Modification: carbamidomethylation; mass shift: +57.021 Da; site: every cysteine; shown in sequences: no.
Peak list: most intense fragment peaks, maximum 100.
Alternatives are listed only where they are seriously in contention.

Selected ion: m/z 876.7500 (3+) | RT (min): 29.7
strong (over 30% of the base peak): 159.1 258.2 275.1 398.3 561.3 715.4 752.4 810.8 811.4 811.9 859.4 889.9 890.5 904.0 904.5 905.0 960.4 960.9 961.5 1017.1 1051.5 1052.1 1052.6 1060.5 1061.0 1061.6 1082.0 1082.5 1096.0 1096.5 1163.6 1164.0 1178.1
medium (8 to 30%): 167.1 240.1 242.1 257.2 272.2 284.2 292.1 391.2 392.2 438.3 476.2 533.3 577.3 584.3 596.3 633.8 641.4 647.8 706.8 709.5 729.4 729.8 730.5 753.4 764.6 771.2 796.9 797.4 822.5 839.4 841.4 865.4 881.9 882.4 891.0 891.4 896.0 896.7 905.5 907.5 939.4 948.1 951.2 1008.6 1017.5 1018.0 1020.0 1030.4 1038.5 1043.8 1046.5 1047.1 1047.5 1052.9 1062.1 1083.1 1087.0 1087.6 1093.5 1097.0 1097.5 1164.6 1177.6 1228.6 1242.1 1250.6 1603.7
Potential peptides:
- TSEYRDREEQYYWILSAYQK - confident
Mods: none
Monoisotopic mass: 2627.2292 Da
Mass error: -0.4 ppm
Matched intensity: 27%
Organism: Chlamydomonas reinhardtii
Neutral mass: 2627.228 Da
Stretches of unproven order: T1-E3, Y4-D6, R7-Q10, Q19-K20
Peak annotations:
- 159.1: imm. W
- 257.2: y2-H2O
- 275.1: y2
- 438.3: y3
- 596.3: y5
- 647.8: b10++
- 709.5: y6
- 729.4: b11++
- 752.4: b6
- 753.4: b6 isotope
- 771.2: y17+++
- 810.8: b12++
- 822.5: y7
- 904.0: b13++
- 939.4: y14++
- 960.4: b14++
- 1008.6: y8
- 1017.1: b15++
- 1060.5: b16++
- 1087.0: b17-H2O++
- 1096.0: b17++
- 1177.6: b18++

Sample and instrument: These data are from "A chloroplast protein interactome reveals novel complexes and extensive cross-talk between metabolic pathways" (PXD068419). Sample source (organism): Chlamydomonas reinhardtii. Conditions of this sample: material: cells; genotype: expressing Venus-3xFLAG-tagged chloroplast protein; treatment: anti-FLAG affinity purification; medium: TP medium, air bubbling, 150 umol photons m-2 s-1 light; extract: FLAG pull-down eluate, in-gel tryptic digest. The digest was prepared with trypsin. Measured on Orbitrap Fusion Lumos. Expect fragment mass errors of up to 0.5 m/z.